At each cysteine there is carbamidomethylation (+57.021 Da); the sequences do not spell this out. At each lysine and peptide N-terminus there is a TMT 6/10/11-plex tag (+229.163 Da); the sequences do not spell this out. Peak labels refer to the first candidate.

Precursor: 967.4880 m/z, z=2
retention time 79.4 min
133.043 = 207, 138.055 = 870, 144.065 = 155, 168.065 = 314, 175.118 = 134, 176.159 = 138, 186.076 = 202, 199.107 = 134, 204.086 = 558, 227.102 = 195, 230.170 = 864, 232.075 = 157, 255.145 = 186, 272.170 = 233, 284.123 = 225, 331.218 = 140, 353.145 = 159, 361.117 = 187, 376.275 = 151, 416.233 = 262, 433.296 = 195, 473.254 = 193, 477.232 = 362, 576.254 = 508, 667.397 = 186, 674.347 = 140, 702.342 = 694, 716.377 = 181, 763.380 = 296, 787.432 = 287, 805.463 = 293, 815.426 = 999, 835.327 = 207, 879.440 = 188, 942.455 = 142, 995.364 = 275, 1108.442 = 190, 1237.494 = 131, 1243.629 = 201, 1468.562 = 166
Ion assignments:
* 376.275 = y1
* 433.296 = y2
* 667.397 = y4
* 942.455 = y6
* 702.342 = y10++
* 331.218 = b1
* 716.377 = b5
* 879.440 = b6
* 133.043 = imm(C(cam))
* 230.170 = whole tag
Candidate sequences:
1. TAENAYICDYAGK, 99%
Chemical formula: C79[13C]8H134N18[15N]2O27S
Calculated monoisotopic mass: 1932.9657 Da
Mass error: -2.2 ppm
Intensity explained: 26%
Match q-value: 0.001
Neutral mass: 1932.961 Da

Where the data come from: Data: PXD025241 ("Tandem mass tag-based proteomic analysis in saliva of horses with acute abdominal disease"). Material from Equus caballus was analysed. Experimental condition: material: saliva; mixed conditions: acute abdominal disease and healthy horses with pooled internal standard. Digested with trypsin. The mass spectrometer was Q Exactive Plus.